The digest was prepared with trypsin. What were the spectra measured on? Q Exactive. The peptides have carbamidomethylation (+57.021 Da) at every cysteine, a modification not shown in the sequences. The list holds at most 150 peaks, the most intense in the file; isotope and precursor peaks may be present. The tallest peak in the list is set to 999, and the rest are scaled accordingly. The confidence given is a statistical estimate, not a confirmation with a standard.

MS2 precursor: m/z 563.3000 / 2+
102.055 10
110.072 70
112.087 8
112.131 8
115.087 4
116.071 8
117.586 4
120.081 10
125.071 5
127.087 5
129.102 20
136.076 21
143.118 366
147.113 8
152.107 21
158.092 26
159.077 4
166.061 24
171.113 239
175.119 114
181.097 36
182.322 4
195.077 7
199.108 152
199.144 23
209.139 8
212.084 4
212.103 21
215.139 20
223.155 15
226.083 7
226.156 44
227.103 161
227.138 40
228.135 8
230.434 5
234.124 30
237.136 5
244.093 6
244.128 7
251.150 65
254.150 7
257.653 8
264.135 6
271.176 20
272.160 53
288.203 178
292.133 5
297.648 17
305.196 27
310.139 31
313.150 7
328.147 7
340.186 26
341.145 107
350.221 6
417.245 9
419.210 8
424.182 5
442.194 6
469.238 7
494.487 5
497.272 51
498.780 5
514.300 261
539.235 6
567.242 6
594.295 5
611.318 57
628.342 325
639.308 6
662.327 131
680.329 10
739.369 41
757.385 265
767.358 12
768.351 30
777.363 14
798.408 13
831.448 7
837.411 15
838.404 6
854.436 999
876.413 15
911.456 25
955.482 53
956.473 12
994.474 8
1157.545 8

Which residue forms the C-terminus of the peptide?
R, that is, arginine.

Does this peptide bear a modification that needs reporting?
Modifications to report: none.

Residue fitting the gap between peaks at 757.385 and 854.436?
Between the peaks lies a gap of 97.051, matching proline (P), for which the residue mass is 97.053.

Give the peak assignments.
m/z 102.055: immonium E
m/z 112.087: immonium R-NH3
m/z 143.118: a2
m/z 158.092: y1-NH3
m/z 171.113: b2
m/z 175.119: y1
m/z 181.097: int TP-H2O
m/z 199.108: int TP
m/z 212.103: int NP
m/z 215.139: int LT
m/z 226.083: int EN-H2O
m/z 227.103: int PE
m/z 244.093: int EN
m/z 254.150: b3-H2O
m/z 271.176: y2-NH3
m/z 272.160: b3
m/z 288.203: y2
m/z 340.186: int PEL
m/z 341.145: int PEN
m/z 417.245: y3
m/z 419.210: y7-NH3 2+
m/z 442.194: int TPEN
m/z 469.238: y8-H2O 2+
m/z 497.272: y4-NH3
m/z 514.300: y4
m/z 567.242: int PENPE
m/z 594.295: b6-H2O
m/z 611.318: y5-NH3
m/z 628.342: y5
m/z 680.329: int PENPEL
m/z 739.369: y6-H2O
m/z 757.385: y6
m/z 837.411: y7-NH3
m/z 854.436: y7
m/z 955.482: y8

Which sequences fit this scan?
GLTPENPELR [0.99]

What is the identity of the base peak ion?
The signal at m/z 854.436 is annotated y7: the last 7 residues (PENPELR), charge 1+.

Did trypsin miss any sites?
Missed cleavages: none.

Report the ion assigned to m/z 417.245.
It is y3 at m/z 417.245: the last 3 residues (ELR), charge 1+.